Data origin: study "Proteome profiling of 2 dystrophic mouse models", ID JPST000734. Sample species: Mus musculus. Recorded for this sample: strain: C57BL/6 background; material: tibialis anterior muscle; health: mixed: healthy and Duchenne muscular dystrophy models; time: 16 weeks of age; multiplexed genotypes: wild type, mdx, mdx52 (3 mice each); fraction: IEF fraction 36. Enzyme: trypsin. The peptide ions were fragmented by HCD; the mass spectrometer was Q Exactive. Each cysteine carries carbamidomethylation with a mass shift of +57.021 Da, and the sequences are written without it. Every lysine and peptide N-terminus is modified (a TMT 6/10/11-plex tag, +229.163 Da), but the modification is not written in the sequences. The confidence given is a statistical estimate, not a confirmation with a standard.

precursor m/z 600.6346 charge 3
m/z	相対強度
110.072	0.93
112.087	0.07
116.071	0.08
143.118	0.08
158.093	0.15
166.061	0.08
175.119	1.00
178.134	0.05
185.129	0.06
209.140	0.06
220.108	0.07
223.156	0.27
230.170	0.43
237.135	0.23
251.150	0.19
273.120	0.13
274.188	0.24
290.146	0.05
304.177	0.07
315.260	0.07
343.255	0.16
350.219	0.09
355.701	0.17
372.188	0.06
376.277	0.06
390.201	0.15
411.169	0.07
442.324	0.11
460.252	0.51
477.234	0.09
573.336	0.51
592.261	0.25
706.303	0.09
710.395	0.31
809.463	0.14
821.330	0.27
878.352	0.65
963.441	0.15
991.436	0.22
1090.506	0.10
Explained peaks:
110.07 → Imm-H
112.09 → Imm-R-NH3
158.09 → y1-NH3
175.12 → y1
185.13 → internal IA
209.14 → internal VH-CO
223.16 → internal HI-CO
230.17 → intact tag
237.14 → internal VH
251.15 → internal HI
273.12 → y2-NH3
290.15 → y2
350.22 → internal IVH
355.70 → y6++
372.19 → y3-NH3
390.20 → b1
460.25 → y4
477.23 → b2
573.34 → y5
592.26 → b3
706.30 → b4
710.40 → y6
809.46 → y7
821.33 → b5
878.35 → b6
963.44 → a7
991.44 → b7
1090.51 → b8
Top candidate: CSDNDGIVHIAVDR - near certain
Modifications: only the fixed ones | Molecular formula: C71[13C]4H123N22[15N]O26S | Monoisotopic mass: 1798.8835 Da | Precursor error: -0.8 ppm | Bonds covered: 12 of 13 | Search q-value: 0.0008 | Measured neutral mass: 1798.882 Da | Residues the ladder does not order: A11-V12